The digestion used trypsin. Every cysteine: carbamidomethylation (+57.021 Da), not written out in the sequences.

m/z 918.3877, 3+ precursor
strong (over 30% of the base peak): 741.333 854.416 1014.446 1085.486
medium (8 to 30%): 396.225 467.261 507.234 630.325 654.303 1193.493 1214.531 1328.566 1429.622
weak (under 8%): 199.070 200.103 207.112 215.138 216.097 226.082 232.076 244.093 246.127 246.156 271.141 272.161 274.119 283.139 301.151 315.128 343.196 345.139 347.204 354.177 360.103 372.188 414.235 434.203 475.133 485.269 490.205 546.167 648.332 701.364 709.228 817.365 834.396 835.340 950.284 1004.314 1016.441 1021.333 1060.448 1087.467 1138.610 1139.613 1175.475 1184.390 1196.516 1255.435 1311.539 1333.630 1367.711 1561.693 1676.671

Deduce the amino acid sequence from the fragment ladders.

Neutral mass 2752.141 Da (precursor m/z 918.3877, 3+).

From a start of water plus a proton (19.018), the y ions read from the C-terminal end:
y2 246.156: +227.138 = a gap that fits A + R, or L/I + N, or Q + V (order open)
y3 347.204: +101.048 = T
y4 507.234: +160.030 = C(+57.02)
y5 654.303: +147.069 = F
y6 741.333: +87.030 = S
y7 854.416: +113.083 = L/I
y8 1014.446: +160.030 = C(+57.02)
y9 1085.486: +71.040 = A
y10 1214.531: +129.045 = E
y11 1328.566: +114.035 = N
y12 1429.622: +101.056 = T
Last y ion to whole peptide (MH+): 1323.53 = an open gap

b ions, from the N-terminus, starting at a proton (1.007):
b2 215.138: +214.131 = a gap that fits L/I + T (order open)
b3 272.161: +57.023 = G
b4 343.196: +71.035 = A
b5 414.235: +71.039 = A
b6 485.269: +71.034 = A
b7 648.332: +163.063 = Y
b 834.396: +186.064 = a gap that fits W, or A + D, or E + G (order open)
b 1193.493: +359.097 = an open gap

The complement of y 1429.622 lies 131.04 from b 1193.493: M

Sequence with mass gaps: [214.131]GAAAY[186.064][359.097]MTNEACLSFCT[227.138]. L stands for leucine or isoleucine, which have the same mass.

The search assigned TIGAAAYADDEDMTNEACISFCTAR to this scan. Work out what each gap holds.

- TI: calculated 214.132, observed 214.131
- AD: calculated 186.064, observed 186.064
- DED: calculated 359.096, observed 359.097
- AR: calculated 227.138, observed 227.138
Its calculated mass is 2752.141 Da, and the precursor gives 2752.141.

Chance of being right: 99%
Annotated peaks:
y2: 246.156
y3: 347.204
y4: 507.234
y5: 654.303
y6: 741.333
y7: 854.416
y8: 1014.446
y9: 1085.486
y10: 1214.531
y11: 1328.566
y12: 1429.622
b2: 215.138
b3: 272.161
b4: 343.196
b5: 414.235
b6: 485.269
b7: 648.332
b9: 834.396
b12: 1193.493
y4-NH3: 490.205
y10-H2O: 1196.516
y11-NH3: 1311.539
b5-H2O: 396.225
b6-H2O: 467.261
b7-H2O: 630.325
b8-H2O: 701.364
b11-H2O: 1060.448
b12-H2O: 1175.475
int. GAA: 200.103
int. TN: 216.097
int. NE-H2O: 226.082
int. AC: 232.076
int. NE: 244.093
int. CI-CO: 246.127
int. GAAA: 271.141
int. CI: 274.119
int. NEA: 315.128
int. TNE: 345.139
int. DDE: 360.103
int. DDED: 475.133